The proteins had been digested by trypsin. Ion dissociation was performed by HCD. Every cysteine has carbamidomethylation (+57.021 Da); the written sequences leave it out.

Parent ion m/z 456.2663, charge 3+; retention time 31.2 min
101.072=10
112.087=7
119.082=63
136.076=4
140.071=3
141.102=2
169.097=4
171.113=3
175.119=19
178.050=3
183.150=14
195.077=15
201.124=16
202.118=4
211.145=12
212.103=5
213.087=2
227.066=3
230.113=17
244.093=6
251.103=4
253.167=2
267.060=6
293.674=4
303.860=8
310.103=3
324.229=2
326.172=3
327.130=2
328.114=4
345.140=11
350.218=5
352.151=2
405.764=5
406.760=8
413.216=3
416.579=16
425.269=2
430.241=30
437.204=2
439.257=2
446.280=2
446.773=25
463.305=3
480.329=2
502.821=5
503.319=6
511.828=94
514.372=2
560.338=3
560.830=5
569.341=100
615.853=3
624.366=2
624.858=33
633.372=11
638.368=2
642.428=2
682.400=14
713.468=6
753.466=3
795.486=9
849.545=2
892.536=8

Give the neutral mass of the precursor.
1365.777 Da = 3 × (m/z − 1.00728).

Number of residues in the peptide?
The peptide is 12 residues long.

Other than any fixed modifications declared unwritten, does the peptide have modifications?
No.

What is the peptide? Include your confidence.
TQDLPLIRPASR [99%]

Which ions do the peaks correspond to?
| m/z | ion |
|---|---|
| 569.341 | y10 2+ |
| 511.828 | y9 2+ |
| 624.858 | y11-NH3 2+ |
| 430.241 | y4 |
| 446.773 | y8-NH3 2+ |
| 175.119 | y1 |
| 230.113 | b2 |
| 183.150 | int. LP-CO |
| 682.400 | y6-NH3 |
| 211.145 | int. LP |
| 633.372 | y11 2+ |
| 345.140 | b3 |
| 101.072 | imm. Q |
| 795.486 | y7-NH3 |
| 406.760 | y7 2+ |
| 892.536 | y8-NH3 |
| 112.087 | imm. R-NH3 |
| 244.093 | int. QD |
| 503.319 | y9-NH3 2+ |
| 212.103 | b2-H2O |
| 560.830 | y10-NH3 2+ |
| 350.218 | y6 2+ |
| 502.821 | y9-H2O 2+ |
| 202.118 | a2 |
| 328.114 | b3-NH3 |
| 169.097 | int. PA |
| 293.674 | y5 2+ |
| 413.216 | y4-NH3 |
| 560.338 | y10-H2O 2+ |
| 326.172 | int. DLP |
| 327.130 | b3-H2O |
| 446.280 | y8-H2O 2+ |
| 624.366 | y11-H2O 2+ |
| 439.257 | int. DLPL |
| 141.102 | int. PA-CO |
| 480.329 | int. PLIR |
| 213.087 | b2-NH3 |
| 324.229 | int. LPL |

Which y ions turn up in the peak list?
y1, y4, y5, y6, y7, y9, y10 and y11.

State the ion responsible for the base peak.
Peak at m/z 569.341, assigned y10 2+: the last 10 residues (DLPLIRPASR), charge 2+.

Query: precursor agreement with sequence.
Using the theoretical m/z of 456.2649, one obtains an error of +3.1 ppm.

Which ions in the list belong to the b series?
b2 and b3.